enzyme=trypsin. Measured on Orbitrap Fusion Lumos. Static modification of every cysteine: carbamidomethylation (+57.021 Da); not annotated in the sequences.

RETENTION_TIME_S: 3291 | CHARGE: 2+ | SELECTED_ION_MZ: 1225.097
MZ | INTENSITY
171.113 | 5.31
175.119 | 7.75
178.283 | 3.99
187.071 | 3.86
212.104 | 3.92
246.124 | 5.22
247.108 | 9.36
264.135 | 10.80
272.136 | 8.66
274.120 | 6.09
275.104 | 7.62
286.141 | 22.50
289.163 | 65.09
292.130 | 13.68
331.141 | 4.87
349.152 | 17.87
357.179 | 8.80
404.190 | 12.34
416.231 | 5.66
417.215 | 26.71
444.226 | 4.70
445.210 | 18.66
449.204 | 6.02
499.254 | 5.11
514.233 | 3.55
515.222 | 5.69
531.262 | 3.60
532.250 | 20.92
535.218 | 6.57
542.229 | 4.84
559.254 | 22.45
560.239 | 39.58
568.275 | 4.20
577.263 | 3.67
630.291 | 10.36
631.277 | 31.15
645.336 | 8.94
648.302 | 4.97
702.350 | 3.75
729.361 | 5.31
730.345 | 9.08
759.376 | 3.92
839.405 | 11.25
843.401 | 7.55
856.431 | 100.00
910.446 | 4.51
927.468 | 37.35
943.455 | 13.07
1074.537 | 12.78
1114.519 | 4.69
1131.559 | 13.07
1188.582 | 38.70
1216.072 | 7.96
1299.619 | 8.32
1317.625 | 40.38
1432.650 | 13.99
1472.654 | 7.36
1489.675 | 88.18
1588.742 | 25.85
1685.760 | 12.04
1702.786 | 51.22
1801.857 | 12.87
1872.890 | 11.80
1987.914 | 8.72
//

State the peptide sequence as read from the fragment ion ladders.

Precursor: m/z 1225.097; charge: 2+; neutral mass: 2448.179 Da.

Start at 19.018 (water plus a proton) and follow the y series from the C-terminus:
y1 175.119: +156.101 = R
y2 289.163: +114.044 = N
y3 404.190: +115.027 = D
y4 532.250: +128.060 = Q
y5 645.336: +113.086 = L/I
y6 759.376: +114.040 = N
y7 856.431: +97.055 = P
y8 927.468: +71.037 = A
y9 1074.537: +147.069 = F
y10 1131.559: +57.022 = G
y11 1188.582: +57.023 = G
y12 1317.625: +129.043 = E
y13 1432.650: +115.025 = D
y14 1489.675: +57.025 = G
y15 1588.742: +99.067 = V
y16 1702.786: +114.044 = N
y17 1801.857: +99.071 = V
y18 1872.890: +71.033 = A
y19 1987.914: +115.024 = D
Mass difference, last y ion to MH+: 461.27 = a gap, not read here

That gives [gap 461.27]DAVNVGDEGGFAPNLQDNR; these steps do not settle the rest. I and L are not distinguished.

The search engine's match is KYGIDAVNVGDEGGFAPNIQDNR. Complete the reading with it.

KYGI accounts for the 461.27 gap (calc. 461.264).
Total: 2448.167 Da calculated, 2448.179 Da from the precursor.

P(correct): 99%
Labelled peaks:
m/z 171.113: int. GI
m/z 175.119: y1+
m/z 187.071: int. DA
m/z 212.104: int. PN
m/z 272.136: y2-NH3+
m/z 286.141: int. GID
m/z 289.163: y2+
m/z 357.179: int. IQD
m/z 404.190: y3+
m/z 449.204: int. YGID
m/z 515.222: y4-NH3+
m/z 532.250: y4+
m/z 568.275: int. PNIQD
m/z 645.336: y5+
m/z 759.376: y6+
m/z 839.405: y7-NH3+
m/z 856.431: y7+
m/z 910.446: y8-NH3+
m/z 927.468: y8+
m/z 1074.537: y9+
m/z 1131.559: y10+
m/z 1188.582: y11+
m/z 1299.619: y12-H2O+
m/z 1317.625: y12+
m/z 1432.650: y13+
m/z 1472.654: y14-NH3+
m/z 1489.675: y14+
m/z 1588.742: y15+
m/z 1685.760: y16-NH3+
m/z 1702.786: y16+
m/z 1801.857: y17+
m/z 1872.890: y18+
m/z 1987.914: y19+